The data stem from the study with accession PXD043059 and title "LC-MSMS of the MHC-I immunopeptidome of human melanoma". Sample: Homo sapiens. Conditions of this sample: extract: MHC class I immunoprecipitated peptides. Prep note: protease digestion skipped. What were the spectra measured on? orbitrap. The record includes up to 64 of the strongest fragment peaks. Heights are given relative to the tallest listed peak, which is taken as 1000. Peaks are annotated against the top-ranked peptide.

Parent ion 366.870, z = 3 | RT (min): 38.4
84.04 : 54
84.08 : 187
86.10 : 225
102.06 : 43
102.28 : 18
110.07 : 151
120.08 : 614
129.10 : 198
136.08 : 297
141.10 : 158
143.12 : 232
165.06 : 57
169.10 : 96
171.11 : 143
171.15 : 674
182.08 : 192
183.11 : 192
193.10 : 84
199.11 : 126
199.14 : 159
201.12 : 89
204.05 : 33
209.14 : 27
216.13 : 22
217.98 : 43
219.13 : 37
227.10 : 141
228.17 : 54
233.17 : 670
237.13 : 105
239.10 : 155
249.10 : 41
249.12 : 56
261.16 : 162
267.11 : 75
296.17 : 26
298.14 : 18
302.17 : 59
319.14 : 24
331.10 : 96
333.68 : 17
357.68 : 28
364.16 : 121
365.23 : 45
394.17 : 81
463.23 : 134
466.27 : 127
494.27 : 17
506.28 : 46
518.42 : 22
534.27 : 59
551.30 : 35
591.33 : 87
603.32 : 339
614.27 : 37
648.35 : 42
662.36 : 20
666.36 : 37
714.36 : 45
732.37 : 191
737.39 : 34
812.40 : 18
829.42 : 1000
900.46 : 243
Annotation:
182.08 y(1)+
239.10 y(2)+
466.27 y(4)+
603.32 y(5)+
302.17 y(5)++
732.37 y(6)+
829.42 y(7)+
900.46 y(8)+
199.14 b(2)+
714.36 y(6)-H2O+
357.68 y(6)-H2O++
812.40 y(7)-NH3+
171.15 a(2)+
141.10 int AP-CO
143.12 int VA-CO
169.10 int AP
171.11 int VA
199.11 int PE-CO
209.14 int HV-CO
227.10 int PE
228.17 int VK
237.13 int HV
249.10 int EH-H2O
267.11 int EH
298.14 int APE
364.16 int PEH
365.23 int HVK
463.23 int PEHV
494.27 int EHVK
591.33 int PEHVK
648.35 int PEHVKG
84.04 immonium E-H2O
84.08 immonium K-NH3
102.06 immonium E
110.07 immonium H
136.08 immonium Y
Top candidate: VVAPEHVKGY
ID confidence: very strong, 99%
Chemical formula: C51H79N13O14
Share of listed intensity explained: 65%
Organism: Homo sapiens
Precursor neutral mass: 1097.588 Da
Residues the ladder does not order: V7-K8